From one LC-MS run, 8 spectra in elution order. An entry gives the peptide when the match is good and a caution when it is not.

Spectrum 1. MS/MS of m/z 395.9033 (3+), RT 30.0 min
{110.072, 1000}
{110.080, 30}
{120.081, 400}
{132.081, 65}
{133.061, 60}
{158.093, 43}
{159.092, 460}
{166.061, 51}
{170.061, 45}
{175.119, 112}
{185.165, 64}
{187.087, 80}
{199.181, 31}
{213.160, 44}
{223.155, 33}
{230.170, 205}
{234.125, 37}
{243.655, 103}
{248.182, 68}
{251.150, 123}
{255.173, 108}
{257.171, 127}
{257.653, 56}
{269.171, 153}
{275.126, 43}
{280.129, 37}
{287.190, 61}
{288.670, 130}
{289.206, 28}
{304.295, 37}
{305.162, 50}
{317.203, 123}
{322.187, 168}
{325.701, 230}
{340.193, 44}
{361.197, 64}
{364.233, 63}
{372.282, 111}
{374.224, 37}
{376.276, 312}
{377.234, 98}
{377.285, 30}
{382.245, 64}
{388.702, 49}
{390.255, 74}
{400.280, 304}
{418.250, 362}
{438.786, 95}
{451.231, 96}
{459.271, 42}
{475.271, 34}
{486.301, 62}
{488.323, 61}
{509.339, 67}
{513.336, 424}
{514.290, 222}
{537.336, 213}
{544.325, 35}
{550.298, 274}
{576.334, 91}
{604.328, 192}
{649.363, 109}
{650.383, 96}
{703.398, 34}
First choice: [TMT6plex]-GLHVVEFR
Confidence: 90%
Intensity explained: 41% | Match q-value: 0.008
Interpreted peaks:
{110.072, 1000} [imm. H]
{110.080, 30} [n/a]
{120.081, 400} [imm. F]
{132.081, 65} [n/a]
{133.061, 60} [n/a]
{158.093, 43} [y1-NH3]
{159.092, 460} [n/a]
{166.061, 51} [n/a]
{170.061, 45} [n/a]
{175.119, 112} [y1]
{185.165, 64} [n/a]
{187.087, 80} [n/a]
{199.181, 31} [n/a]
{213.160, 44} [n/a]
{223.155, 33} [n/a]
{230.170, 205} [intact tag]
{234.125, 37} [n/a]
{243.655, 103} [n/a]
{248.182, 68} [n/a]
{251.150, 123} [n/a]
{255.173, 108} [n/a]
{257.171, 127} [n/a]
{257.653, 56} [n/a]
{269.171, 153} [b3++]
{275.126, 43} [n/a]
{280.129, 37} [n/a]
{287.190, 61} [b1]
{288.670, 130} [n/a]
{289.206, 28} [n/a]
{304.295, 37} [n/a]
{305.162, 50} [y2-NH3]
{317.203, 123} [n/a]
{322.187, 168} [y2]
{325.701, 230} [n/a]
{340.193, 44} [n/a]
{361.197, 64} [n/a]
{364.233, 63} [n/a]
{372.282, 111} [a2]
{374.224, 37} [n/a]
{376.276, 312} [n/a]
{377.234, 98} [n/a]
{377.285, 30} [n/a]
{382.245, 64} [n/a]
{388.702, 49} [n/a]
{390.255, 74} [n/a]
{400.280, 304} [b2]
{418.250, 362} [n/a]
{438.786, 95} [n/a]
{451.231, 96} [y3]
{459.271, 42} [n/a]
{475.271, 34} [n/a]
{486.301, 62} [n/a]
{488.323, 61} [n/a]
{509.339, 67} [a3]
{513.336, 424} [n/a]
{514.290, 222} [n/a]
{537.336, 213} [b3]
{544.325, 35} [n/a]
{550.298, 274} [y4]
{576.334, 91} [n/a]
{604.328, 192} [n/a]
{649.363, 109} [y5]
{650.383, 96} [n/a]
{703.398, 34} [n/a]

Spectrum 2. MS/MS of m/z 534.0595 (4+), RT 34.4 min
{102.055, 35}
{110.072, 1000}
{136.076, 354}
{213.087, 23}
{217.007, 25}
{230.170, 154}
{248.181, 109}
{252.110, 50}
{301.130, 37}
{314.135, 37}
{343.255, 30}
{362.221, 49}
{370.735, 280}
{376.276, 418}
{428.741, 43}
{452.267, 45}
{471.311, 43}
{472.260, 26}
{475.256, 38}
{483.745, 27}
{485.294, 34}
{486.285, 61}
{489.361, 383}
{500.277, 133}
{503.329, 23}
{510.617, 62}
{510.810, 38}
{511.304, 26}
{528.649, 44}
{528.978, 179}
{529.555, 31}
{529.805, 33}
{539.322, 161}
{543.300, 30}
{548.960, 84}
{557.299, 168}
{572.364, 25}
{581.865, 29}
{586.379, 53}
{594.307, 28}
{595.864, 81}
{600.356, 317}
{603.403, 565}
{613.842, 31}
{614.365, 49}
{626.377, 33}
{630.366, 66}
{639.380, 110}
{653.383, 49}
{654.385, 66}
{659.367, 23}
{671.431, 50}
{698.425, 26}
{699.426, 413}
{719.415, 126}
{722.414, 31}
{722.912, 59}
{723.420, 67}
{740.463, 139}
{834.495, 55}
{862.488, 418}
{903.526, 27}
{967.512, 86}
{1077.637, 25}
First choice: unknown
Part of the spectrum fits: [TMT6plex]-IGAEVYHNLK[TMT6plex], 3+, precursor 534.65. Ions: y1 376.276 | b3 471.311 | y2 489.361 | b4 600.356 | y3 603.403 | b5 699.426 | y4 740.463 | b6 862.488 | y5 903.526

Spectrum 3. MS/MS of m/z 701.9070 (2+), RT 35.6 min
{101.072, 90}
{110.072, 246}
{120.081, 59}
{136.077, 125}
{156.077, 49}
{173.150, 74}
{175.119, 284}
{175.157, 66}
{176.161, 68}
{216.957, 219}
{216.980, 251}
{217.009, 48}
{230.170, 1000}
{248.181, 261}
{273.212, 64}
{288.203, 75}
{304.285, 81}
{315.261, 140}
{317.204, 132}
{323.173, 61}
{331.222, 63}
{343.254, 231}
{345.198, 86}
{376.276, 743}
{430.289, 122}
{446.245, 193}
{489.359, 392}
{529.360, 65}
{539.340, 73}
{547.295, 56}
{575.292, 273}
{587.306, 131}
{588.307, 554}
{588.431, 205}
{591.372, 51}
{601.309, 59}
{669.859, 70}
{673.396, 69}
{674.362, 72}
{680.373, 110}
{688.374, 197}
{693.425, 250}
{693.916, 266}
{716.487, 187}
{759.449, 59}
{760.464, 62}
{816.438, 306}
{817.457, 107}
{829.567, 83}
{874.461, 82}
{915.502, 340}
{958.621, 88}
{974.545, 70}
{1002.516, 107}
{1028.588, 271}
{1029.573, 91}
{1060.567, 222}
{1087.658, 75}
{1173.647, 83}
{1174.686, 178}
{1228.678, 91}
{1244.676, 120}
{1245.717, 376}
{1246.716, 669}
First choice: [TMT6plex]-ISVC[Carbamidomethyl]QGQILR
Confidence: 90%
Intensity explained: 23% | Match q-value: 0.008
Interpreted peaks:
{101.072, 90} [imm. Q]
{110.072, 246} [n/a]
{120.081, 59} [n/a]
{136.077, 125} [n/a]
{156.077, 49} [n/a]
{173.150, 74} [n/a]
{175.119, 284} [y1]
{175.157, 66} [n/a]
{176.161, 68} [n/a]
{216.957, 219} [n/a]
{216.980, 251} [n/a]
{217.009, 48} [n/a]
{230.170, 1000} [intact tag]
{248.181, 261} [n/a]
{273.212, 64} [n/a]
{288.203, 75} [y2]
{304.285, 81} [n/a]
{315.261, 140} [a1]
{317.204, 132} [n/a]
{323.173, 61} [n/a]
{331.222, 63} [n/a]
{343.254, 231} [b1]
{345.198, 86} [n/a]
{376.276, 743} [n/a]
{430.289, 122} [b2]
{446.245, 193} [n/a]
{489.359, 392} [n/a]
{529.360, 65} [b3]
{539.340, 73} [n/a]
{547.295, 56} [n/a]
{575.292, 273} [n/a]
{587.306, 131} [n/a]
{588.307, 554} [n/a]
{588.431, 205} [n/a]
{591.372, 51} [n/a]
{601.309, 59} [n/a]
{669.859, 70} [n/a]
{673.396, 69} [n/a]
{674.362, 72} [n/a]
{680.373, 110} [n/a]
{688.374, 197} [n/a]
{693.425, 250} [n/a]
{693.916, 266} [n/a]
{716.487, 187} [n/a]
{759.449, 59} [n/a]
{760.464, 62} [n/a]
{816.438, 306} [n/a]
{817.457, 107} [b5]
{829.567, 83} [n/a]
{874.461, 82} [b6]
{915.502, 340} [n/a]
{958.621, 88} [n/a]
{974.545, 70} [n/a]
{1002.516, 107} [b7]
{1028.588, 271} [n/a]
{1029.573, 91} [n/a]
{1060.567, 222} [y9]
{1087.658, 75} [n/a]
{1173.647, 83} [n/a]
{1174.686, 178} [n/a]
{1228.678, 91} [b9]
{1244.676, 120} [n/a]
{1245.717, 376} [n/a]
{1246.716, 669} [n/a]
Likely co-fragmented peptide: [TMT6plex]-SEELQVIK[TMT6plex], 2+, precursor 702.43. Ions: y1 376.276 | b2 446.245 | y2 489.359 | b3 575.292 | y3 588.431 | b4 688.374 | y4 716.487 | y5 829.567 | b6 915.502 | b7 1028.588 | y7 1087.658

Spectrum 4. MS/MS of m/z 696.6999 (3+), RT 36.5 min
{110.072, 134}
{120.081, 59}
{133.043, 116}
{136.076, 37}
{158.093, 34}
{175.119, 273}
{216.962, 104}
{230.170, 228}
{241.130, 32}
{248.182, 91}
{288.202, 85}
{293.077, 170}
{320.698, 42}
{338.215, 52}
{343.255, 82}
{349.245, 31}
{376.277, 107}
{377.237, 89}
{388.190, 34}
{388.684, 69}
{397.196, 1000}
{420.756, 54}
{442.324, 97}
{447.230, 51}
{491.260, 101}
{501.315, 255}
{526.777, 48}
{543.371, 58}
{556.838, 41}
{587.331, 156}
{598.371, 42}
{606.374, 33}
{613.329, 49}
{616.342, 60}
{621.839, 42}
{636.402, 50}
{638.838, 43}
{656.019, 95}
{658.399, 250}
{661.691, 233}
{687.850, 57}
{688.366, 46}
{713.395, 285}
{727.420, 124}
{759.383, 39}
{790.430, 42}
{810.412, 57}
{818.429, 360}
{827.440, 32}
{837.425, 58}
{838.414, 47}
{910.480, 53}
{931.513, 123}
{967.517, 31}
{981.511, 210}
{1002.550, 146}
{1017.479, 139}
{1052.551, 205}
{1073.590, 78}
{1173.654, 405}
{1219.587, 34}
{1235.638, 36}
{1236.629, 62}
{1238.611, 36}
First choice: no reliable match

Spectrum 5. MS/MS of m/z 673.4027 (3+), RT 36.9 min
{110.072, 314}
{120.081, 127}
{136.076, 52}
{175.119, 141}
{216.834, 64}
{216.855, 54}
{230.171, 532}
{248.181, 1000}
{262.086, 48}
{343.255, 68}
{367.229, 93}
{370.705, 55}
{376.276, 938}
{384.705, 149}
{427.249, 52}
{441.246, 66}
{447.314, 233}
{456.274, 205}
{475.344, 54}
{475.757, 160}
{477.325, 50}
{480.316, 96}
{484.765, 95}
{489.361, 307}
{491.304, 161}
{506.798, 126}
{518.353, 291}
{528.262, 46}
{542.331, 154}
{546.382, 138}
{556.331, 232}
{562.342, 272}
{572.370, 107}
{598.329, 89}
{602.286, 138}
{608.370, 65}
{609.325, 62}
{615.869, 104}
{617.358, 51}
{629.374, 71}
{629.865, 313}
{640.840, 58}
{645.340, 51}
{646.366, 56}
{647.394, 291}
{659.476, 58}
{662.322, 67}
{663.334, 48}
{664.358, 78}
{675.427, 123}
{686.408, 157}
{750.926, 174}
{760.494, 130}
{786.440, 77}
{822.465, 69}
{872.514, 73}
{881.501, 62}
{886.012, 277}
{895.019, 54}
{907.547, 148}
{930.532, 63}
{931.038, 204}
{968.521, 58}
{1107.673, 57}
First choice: not identified

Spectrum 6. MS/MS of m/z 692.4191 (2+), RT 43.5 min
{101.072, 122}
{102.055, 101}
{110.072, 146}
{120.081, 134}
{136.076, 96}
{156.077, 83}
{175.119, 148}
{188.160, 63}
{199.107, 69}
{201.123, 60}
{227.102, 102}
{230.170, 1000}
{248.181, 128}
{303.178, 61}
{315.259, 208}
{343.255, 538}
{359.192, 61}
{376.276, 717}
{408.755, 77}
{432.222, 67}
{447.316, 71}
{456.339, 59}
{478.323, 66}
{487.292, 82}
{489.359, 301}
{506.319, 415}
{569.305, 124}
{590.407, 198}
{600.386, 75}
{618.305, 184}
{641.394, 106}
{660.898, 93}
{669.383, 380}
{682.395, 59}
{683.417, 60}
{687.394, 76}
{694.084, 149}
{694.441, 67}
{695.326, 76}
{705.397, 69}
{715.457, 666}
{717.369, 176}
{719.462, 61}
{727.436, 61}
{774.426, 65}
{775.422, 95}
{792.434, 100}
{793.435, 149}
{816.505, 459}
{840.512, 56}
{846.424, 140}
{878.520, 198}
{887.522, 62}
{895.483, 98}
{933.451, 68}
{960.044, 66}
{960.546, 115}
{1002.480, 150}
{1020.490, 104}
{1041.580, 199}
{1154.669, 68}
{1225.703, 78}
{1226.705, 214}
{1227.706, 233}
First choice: [TMT6plex]-LYYPEIK[TMT6plex]
Confidence: 25%
Next best: [TMT6plex]-LYYEPIK[TMT6plex], 20%; another sequence or form, 55%
The order of two neighbouring residues is in doubt.
Interpreted peaks (top candidate):
{101.072, 122} [n/a]
{102.055, 101} [imm. E]
{110.072, 146} [n/a]
{120.081, 134} [n/a]
{136.076, 96} [imm. Y]
{156.077, 83} [n/a]
{175.119, 148} [n/a]
{188.160, 63} [n/a]
{199.107, 69} [n/a]
{201.123, 60} [n/a]
{227.102, 102} [n/a]
{230.170, 1000} [intact tag]
{248.181, 128} [n/a]
{303.178, 61} [n/a]
{315.259, 208} [a1]
{343.255, 538} [b1]
{359.192, 61} [n/a]
{376.276, 717} [y1]
{408.755, 77} [n/a]
{432.222, 67} [n/a]
{447.316, 71} [n/a]
{456.339, 59} [n/a]
{478.323, 66} [a2]
{487.292, 82} [n/a]
{489.359, 301} [y2]
{506.319, 415} [b2]
{569.305, 124} [n/a]
{590.407, 198} [n/a]
{600.386, 75} [n/a]
{618.305, 184} [n/a]
{641.394, 106} [a3]
{660.898, 93} [n/a]
{669.383, 380} [b3]
{682.395, 59} [n/a]
{683.417, 60} [precursor-H2O++]
{687.394, 76} [n/a]
{694.084, 149} [n/a]
{694.441, 67} [n/a]
{695.326, 76} [n/a]
{705.397, 69} [n/a]
{715.457, 666} [y4]
{717.369, 176} [n/a]
{719.462, 61} [n/a]
{727.436, 61} [n/a]
{774.426, 65} [n/a]
{775.422, 95} [n/a]
{792.434, 100} [n/a]
{793.435, 149} [n/a]
{816.505, 459} [n/a]
{840.512, 56} [n/a]
{846.424, 140} [n/a]
{878.520, 198} [y5]
{887.522, 62} [n/a]
{895.483, 98} [b5]
{933.451, 68} [n/a]
{960.044, 66} [n/a]
{960.546, 115} [n/a]
{1002.480, 150} [n/a]
{1020.490, 104} [n/a]
{1041.580, 199} [y6]
{1154.669, 68} [n/a]
{1225.703, 78} [n/a]
{1226.705, 214} [n/a]
{1227.706, 233} [n/a]

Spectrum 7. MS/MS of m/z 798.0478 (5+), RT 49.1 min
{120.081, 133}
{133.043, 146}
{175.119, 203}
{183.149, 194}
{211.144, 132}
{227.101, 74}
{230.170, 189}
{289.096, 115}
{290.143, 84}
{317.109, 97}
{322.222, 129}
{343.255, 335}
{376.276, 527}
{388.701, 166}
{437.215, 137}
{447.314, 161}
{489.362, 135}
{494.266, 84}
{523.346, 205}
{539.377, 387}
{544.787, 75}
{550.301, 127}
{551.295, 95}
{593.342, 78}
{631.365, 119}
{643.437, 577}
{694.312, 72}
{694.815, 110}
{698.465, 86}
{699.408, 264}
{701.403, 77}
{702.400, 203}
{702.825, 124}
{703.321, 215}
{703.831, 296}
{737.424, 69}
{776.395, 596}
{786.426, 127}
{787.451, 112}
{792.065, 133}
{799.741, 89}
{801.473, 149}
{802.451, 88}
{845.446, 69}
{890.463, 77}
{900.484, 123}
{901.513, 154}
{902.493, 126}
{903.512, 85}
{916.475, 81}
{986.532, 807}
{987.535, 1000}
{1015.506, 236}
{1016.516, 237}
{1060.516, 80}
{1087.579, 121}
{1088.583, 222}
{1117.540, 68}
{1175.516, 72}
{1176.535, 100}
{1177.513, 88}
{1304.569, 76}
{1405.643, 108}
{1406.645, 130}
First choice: unknown

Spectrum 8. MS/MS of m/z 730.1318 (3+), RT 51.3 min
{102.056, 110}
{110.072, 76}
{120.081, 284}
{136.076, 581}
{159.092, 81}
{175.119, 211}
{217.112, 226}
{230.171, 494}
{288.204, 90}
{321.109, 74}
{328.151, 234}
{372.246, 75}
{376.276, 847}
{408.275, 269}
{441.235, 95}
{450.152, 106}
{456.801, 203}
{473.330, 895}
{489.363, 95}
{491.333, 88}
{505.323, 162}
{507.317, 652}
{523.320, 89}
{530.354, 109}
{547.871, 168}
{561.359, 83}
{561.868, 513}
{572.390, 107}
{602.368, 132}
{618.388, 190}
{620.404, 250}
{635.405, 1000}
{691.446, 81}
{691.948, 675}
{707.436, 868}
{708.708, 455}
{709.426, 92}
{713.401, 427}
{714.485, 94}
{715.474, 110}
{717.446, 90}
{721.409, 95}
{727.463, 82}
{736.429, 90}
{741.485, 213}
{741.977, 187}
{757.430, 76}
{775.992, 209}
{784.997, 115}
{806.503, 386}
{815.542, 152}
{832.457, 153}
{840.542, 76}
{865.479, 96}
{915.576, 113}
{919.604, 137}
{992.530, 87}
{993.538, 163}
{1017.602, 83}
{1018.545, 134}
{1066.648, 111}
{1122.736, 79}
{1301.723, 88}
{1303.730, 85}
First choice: [TMT6plex]-VK[TMT6plex]EPPIFLVSIMK[TMT6plex]
Confidence: 90%
Intensity explained: 52%
Interpreted peaks:
{102.056, 110} [imm. E]
{110.072, 76} [n/a]
{120.081, 284} [imm. F]
{136.076, 581} [n/a]
{159.092, 81} [n/a]
{175.119, 211} [n/a]
{217.112, 226} [n/a]
{230.171, 494} [intact tag]
{288.204, 90} [n/a]
{321.109, 74} [n/a]
{328.151, 234} [n/a]
{372.246, 75} [n/a]
{376.276, 847} [y1]
{408.275, 269} [b3++]
{441.235, 95} [n/a]
{450.152, 106} [n/a]
{456.801, 203} [b4++]
{473.330, 895} [n/a]
{489.363, 95} [n/a]
{491.333, 88} [n/a]
{505.323, 162} [b5++]
{507.317, 652} [y2]
{523.320, 89} [n/a]
{530.354, 109} [n/a]
{547.871, 168} [n/a]
{561.359, 83} [n/a]
{561.868, 513} [b6++]
{572.390, 107} [n/a]
{602.368, 132} [n/a]
{618.388, 190} [n/a]
{620.404, 250} [y3]
{635.405, 1000} [b7++]
{691.446, 81} [n/a]
{691.948, 675} [b8++]
{707.436, 868} [y4]
{708.708, 455} [n/a]
{709.426, 92} [n/a]
{713.401, 427} [n/a]
{714.485, 94} [n/a]
{715.474, 110} [n/a]
{717.446, 90} [n/a]
{721.409, 95} [n/a]
{727.463, 82} [n/a]
{736.429, 90} [n/a]
{741.485, 213} [b9++]
{741.977, 187} [n/a]
{757.430, 76} [n/a]
{775.992, 209} [b10-H2O++]
{784.997, 115} [b10++]
{806.503, 386} [y5]
{815.542, 152} [b3]
{832.457, 153} [n/a]
{840.542, 76} [n/a]
{865.479, 96} [n/a]
{915.576, 113} [n/a]
{919.604, 137} [n/a]
{992.530, 87} [n/a]
{993.538, 163} [n/a]
{1017.602, 83} [n/a]
{1018.545, 134} [n/a]
{1066.648, 111} [y7]
{1122.736, 79} [b6]
{1301.723, 88} [n/a]
{1303.730, 85} [n/a]

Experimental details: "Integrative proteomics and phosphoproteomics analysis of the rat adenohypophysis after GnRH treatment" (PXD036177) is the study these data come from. The sample material stems from Rattus norvegicus. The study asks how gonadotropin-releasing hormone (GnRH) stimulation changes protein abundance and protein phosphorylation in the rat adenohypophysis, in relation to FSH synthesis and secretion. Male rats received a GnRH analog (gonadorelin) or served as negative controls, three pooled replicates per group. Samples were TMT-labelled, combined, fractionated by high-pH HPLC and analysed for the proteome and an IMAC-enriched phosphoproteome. Recorded for this sample: material: adenohypophysis; multiplexed conditions: negative control and GnRH (gonadorelin) treated. Enzymatic digestion was performed using trypsin. Note that the data were acquired on Q Exactive HF with HCD fragmentation.